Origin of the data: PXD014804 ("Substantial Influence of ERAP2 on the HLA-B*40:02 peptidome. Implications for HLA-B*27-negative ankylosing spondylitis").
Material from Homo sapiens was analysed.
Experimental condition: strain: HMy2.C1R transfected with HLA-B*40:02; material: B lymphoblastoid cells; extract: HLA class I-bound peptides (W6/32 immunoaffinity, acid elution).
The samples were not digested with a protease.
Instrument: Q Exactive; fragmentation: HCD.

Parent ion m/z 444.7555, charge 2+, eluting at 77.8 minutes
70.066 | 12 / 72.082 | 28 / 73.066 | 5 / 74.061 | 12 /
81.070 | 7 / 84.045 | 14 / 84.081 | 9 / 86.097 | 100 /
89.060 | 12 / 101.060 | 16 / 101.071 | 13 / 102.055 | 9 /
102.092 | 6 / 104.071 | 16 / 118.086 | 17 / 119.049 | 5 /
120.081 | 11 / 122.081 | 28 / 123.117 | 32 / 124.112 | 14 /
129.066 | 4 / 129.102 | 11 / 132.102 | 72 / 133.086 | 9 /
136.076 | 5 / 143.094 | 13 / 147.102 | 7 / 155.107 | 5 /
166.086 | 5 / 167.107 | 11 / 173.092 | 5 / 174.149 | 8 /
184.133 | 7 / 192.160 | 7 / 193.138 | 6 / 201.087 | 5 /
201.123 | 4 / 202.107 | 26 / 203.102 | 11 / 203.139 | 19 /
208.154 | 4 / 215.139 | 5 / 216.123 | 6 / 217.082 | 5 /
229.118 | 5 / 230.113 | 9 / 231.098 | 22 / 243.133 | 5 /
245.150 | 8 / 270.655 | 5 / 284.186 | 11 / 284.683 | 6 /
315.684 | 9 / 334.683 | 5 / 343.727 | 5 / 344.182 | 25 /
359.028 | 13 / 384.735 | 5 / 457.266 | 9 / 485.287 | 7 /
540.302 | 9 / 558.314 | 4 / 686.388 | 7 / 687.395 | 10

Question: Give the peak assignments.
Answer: a_1 at 74.061 | Imm-E-18 at 84.045 | Imm-L/I at 86.097 | Imm-Q at 101.071 | Imm-E at 102.055 | y_1 at 132.102 | a_2 at 203.102 | y_2 at 203.139 | b_2 at 231.098 | b_3 at 344.182 | b_4 at 457.266 | b_5-18 at 540.302 | b_5 at 558.314

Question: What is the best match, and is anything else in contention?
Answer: TELITQAL
Confidence in the match: 99%

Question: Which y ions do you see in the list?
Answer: y1 and y2.

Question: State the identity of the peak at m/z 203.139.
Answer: The annotation at m/z 203.139 is y_2, which stands for the last 2 residues (AL), charge 1+.

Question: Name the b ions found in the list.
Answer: b2, b3, b4 and b5.